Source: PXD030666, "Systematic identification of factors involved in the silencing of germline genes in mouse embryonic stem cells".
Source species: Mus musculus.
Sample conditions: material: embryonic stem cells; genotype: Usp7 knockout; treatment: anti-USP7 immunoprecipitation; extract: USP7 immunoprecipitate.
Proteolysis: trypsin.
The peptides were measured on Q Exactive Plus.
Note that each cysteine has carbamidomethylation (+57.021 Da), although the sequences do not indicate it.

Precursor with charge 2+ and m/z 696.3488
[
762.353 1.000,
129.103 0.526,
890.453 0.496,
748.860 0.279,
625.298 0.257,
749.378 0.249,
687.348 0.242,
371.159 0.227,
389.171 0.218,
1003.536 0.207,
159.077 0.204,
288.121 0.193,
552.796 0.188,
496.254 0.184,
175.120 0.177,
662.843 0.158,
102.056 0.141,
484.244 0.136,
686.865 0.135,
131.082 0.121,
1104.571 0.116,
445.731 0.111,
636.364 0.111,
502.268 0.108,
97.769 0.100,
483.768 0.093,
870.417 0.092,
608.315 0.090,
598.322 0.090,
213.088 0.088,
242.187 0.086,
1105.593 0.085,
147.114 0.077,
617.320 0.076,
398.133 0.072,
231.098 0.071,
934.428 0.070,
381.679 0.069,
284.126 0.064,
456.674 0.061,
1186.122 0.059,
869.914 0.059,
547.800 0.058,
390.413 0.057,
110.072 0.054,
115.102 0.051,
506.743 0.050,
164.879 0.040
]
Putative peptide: SAETLKHEASYR, probability 99%
Mods: none
Monoisotopic mass: 1390.6841 Da
Mass error: -0.8 ppm
Protein match: Protein CASC3 (Casc3, Q8K3W3)
Location: 336-347
Organism: Mus musculus
Observed mass: 1390.683 Da
Peak annotations:
[
762.353 1.000 y6,
129.103 0.526 none,
890.453 0.496 y7,
748.860 0.279 none,
625.298 0.257 y5,
749.378 0.249 none,
687.348 0.242 parent-H2O^2+,
371.159 0.227 b4-H2O,
389.171 0.218 b4,
1003.536 0.207 y8,
159.077 0.204 b2,
288.121 0.193 b3,
552.796 0.188 y9^2+,
496.254 0.184 y4,
175.120 0.177 y1,
662.843 0.158 none,
102.056 0.141 imm E,
484.244 0.136 b9^2+,
686.865 0.135 none,
131.082 0.121 a2,
1104.571 0.116 y9,
445.731 0.111 y7^2+,
636.364 0.111 none,
502.268 0.108 y8^2+,
97.769 0.100 none,
483.768 0.093 none,
870.417 0.092 none,
608.315 0.090 y10-H2O^2+,
598.322 0.090 none,
213.088 0.088 ET-H2O internal,
242.187 0.086 LK internal,
1105.593 0.085 none,
147.114 0.077 none,
617.320 0.076 y10^2+,
398.133 0.072 none,
231.098 0.071 ET internal,
934.428 0.070 none,
381.679 0.069 y6^2+,
284.126 0.064 none,
456.674 0.061 none,
1186.122 0.059 none,
869.914 0.059 none,
547.800 0.058 none,
390.413 0.057 none,
110.072 0.054 imm H,
115.102 0.051 none,
506.743 0.050 none,
164.879 0.040 none
]